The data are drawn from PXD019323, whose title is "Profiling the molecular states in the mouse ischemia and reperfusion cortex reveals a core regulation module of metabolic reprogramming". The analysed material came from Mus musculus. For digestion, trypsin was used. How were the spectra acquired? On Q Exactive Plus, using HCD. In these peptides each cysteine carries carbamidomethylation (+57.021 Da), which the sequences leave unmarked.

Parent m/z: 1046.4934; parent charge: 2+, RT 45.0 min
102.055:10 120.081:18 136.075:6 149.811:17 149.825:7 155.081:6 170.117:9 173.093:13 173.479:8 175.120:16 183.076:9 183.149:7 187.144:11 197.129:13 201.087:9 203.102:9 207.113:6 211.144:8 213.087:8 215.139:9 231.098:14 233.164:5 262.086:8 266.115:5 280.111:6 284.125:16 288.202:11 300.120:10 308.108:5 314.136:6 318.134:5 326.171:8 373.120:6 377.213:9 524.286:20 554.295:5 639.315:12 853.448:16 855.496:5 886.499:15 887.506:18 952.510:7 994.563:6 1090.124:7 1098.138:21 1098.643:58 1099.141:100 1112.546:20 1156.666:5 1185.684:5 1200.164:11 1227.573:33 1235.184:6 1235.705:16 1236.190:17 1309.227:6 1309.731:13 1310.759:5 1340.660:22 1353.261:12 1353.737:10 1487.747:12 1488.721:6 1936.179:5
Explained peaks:
* 175.120 = y1 +R
* 377.213 = y3 +TT
* 524.286 = y4 +F
* 639.315 = y5 +D
* 853.448 = y6 +K[+86.0368]
* 952.510 = y7 +V
* 1112.546 = y8 +C
* 1227.573 = y9 +D
* 1340.660 = y10 +L
* 1487.747 = y11 +F
* 215.139 = b2 +LT
* 197.129 = b2-H2O
* 326.171 = b3-H2O
* 187.144 = a2
* 102.055 = imm(E)
* 120.081 = imm(F)
Leading candidate: LTETCFLDCVK[+86.0368]DFTTR
Match probability: 90%
Modified residues: hydroxyisobutyrylation on K11
Calculated monoisotopic mass: 2090.9653 Da
Precursor mass error: +3.3 ppm
Explained intensity: 29%
Bonds covered: 11 of 15
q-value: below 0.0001
Taxon: Mus musculus
Precursor neutral mass: 2090.972 Da
Order not shown by the fragments: L1-T2, E3-C5